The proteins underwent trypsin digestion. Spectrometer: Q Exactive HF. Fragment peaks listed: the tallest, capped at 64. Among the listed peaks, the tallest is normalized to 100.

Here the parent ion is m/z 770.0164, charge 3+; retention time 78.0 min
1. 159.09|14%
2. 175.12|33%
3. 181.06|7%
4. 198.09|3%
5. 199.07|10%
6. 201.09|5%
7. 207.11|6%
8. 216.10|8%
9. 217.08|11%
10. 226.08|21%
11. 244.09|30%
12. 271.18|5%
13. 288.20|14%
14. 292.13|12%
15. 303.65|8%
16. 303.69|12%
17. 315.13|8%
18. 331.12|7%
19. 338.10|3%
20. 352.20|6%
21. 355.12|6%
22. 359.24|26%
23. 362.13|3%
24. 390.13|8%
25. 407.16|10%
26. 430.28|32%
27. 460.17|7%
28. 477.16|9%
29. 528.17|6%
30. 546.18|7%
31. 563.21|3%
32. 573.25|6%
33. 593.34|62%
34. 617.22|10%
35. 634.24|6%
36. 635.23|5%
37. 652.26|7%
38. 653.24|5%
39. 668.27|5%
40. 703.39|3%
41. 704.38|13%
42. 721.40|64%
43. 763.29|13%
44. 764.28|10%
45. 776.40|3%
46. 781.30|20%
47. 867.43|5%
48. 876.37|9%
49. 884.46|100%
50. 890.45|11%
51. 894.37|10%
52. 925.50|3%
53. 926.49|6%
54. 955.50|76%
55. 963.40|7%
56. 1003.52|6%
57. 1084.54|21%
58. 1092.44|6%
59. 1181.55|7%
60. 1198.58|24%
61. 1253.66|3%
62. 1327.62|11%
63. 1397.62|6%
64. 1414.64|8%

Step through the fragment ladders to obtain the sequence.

The precursor m/z of 770.0164 at charge 3+ translates to a neutral mass of 2307.027 Da.

y series, C-terminal end first, starting from the mass of water plus a proton (19.018):
y1 175.12: +156.10 = R
y2 288.20: +113.08 = L/I
y3 359.24: +71.04 = A
y4 430.28: +71.04 = A
y5 593.34: +163.06 = Y
y6 721.40: +128.06 = Q
y7 884.46: +163.06 = Y
y8 955.50: +71.04 = A
y9 1084.54: +129.04 = E
y10 1198.58: +114.04 = N
y11 1327.62: +129.04 = E
From the last y ion to the whole peptide (MH+): 980.41 = residues not identified by this step

b series, N-terminal end first, starting from the mass of a proton (1.007):
b2 244.09: +243.08 = possibly D + Q, or E + N, or G + W (order not shown)
b3 407.16: +163.07 = Y
b? 652.26: +245.10 = possibly M + N (order not shown)
b? 781.30: +129.04 = E

Between the cleavages of b 781.30 and y 1327.62, by the precursor mass: 200.12 = possibly L/I + S, or T + V (order not shown)

From these steps alone: [243.08]Y[245.10]E[200.12]ENEAYQYAALR. L = Leu or Ile.

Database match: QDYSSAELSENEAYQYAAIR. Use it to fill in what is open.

The gap of 243.08 is QD, calculated 243.086.
The gap of 245.10 is SSA, calculated 245.101.
The gap of 200.12 is LS, calculated 200.116.
Calculated mass 2307.029 Da; observed 2307.027 Da.

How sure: near certain, 99%
Interpreted peaks:
- y1, 175.12
- y2, 288.20
- y3, 359.24
- y4, 430.28
- y5, 593.34
- y6, 721.40
- y7, 884.46
- y8, 955.50
- y9, 1084.54
- y10, 1198.58
- y11, 1327.62
- b2, 244.09
- b3, 407.16
- b6, 652.26
- b7, 781.30
- y2-NH3, 271.18
- y6-NH3, 704.38
- y7-NH3, 867.43
- y10-NH3, 1181.55
- y12-NH3, 1397.62
- b2-H2O, 226.08
- b3-NH3, 390.13
- b4-NH3, 477.16
- b5-H2O, 563.21
- b6-H2O, 634.24
- b6-NH3, 635.23
- b7-H2O, 763.29
- b7-NH3, 764.28
- b8-H2O, 876.37
- b9-H2O, 963.40
- b10-H2O, 1092.44
- a2, 216.10
- internal SE-H2O, 199.07
- internal AE, 201.09
- internal SE, 217.08
- internal YQ, 292.13
- internal NEA, 315.13
- internal SEN, 331.12
- internal SENE, 460.17